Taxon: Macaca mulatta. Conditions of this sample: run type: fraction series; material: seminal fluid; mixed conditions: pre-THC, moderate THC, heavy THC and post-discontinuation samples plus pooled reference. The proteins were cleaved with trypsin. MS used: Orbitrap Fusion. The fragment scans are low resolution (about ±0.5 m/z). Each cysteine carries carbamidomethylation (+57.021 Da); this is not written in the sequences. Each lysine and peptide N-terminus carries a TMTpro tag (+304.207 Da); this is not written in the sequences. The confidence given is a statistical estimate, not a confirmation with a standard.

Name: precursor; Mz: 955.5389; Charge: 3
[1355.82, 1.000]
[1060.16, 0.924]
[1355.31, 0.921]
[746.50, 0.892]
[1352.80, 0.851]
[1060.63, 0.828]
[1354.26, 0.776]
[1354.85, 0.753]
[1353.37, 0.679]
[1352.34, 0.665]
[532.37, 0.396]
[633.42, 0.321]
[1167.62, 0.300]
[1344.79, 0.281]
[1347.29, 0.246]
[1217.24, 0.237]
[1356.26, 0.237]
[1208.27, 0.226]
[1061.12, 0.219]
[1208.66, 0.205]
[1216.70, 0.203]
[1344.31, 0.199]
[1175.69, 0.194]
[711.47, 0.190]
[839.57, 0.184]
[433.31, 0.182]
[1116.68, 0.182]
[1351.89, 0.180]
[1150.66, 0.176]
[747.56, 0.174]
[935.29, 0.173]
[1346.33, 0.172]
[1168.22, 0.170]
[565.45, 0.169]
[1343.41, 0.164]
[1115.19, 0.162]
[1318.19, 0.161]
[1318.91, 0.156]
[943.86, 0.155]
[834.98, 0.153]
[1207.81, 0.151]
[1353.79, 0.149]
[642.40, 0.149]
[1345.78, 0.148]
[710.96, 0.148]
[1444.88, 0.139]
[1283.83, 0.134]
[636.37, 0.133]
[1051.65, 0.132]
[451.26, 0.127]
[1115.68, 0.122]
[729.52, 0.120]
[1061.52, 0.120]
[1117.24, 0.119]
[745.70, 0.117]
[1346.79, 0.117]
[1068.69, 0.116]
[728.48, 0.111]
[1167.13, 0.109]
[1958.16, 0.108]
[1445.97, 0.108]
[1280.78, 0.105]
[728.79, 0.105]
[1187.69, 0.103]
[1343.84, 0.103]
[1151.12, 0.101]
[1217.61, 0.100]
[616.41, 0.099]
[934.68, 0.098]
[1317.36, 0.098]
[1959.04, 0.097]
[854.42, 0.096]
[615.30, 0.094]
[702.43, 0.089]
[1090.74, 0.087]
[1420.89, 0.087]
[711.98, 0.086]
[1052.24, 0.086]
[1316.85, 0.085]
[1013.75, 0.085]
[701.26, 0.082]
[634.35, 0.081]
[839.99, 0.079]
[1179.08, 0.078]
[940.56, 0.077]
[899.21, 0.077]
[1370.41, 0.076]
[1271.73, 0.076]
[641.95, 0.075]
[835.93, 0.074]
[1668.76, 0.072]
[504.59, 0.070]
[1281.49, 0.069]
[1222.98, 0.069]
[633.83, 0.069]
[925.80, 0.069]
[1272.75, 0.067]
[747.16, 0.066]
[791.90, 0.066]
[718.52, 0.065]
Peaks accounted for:
433.31  b1+
451.26  y1+
532.37  b2+
565.45  y2+
615.30  b3-H2O+
616.41  b3-NH3+
633.42  b3+
636.37  y3+
642.40  y6++
710.96  y7++
718.52  a4+
728.48  b4-H2O+
729.52  b4-NH3+
746.50  b4+
791.90  b11++
834.98  b12++
839.57  y9++
899.21  b13++
1060.16  y13++
1068.69  y4+
1115.19  b14++
1116.68  y14++
1150.66  b15++
1167.62  y15++
1187.69  b8+
1207.81  b16++ or y16-H2O++
1216.70  y16++
1283.83  y6+
1420.89  y7+
1444.88  b10+
1445.97  b10+ 13C
1668.76  b12+
Leading candidate: QVTIPSQEQEHSQKANK
Estimated probability: 0.99
Lower-ranked matches: -
Modifications: only the fixed ones
Formula: C105[13C]21H209N29[15N]6O39
Monoisotopic mass: 2863.5974 Da
Precursor error: -0.9 ppm
Matched intensity: 31%
Bonds covered: 12 of 16
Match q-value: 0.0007
Protein match: Semenogelin II (A0A5F8AN13)
Order taken from the database: P5-E8, Q9-E10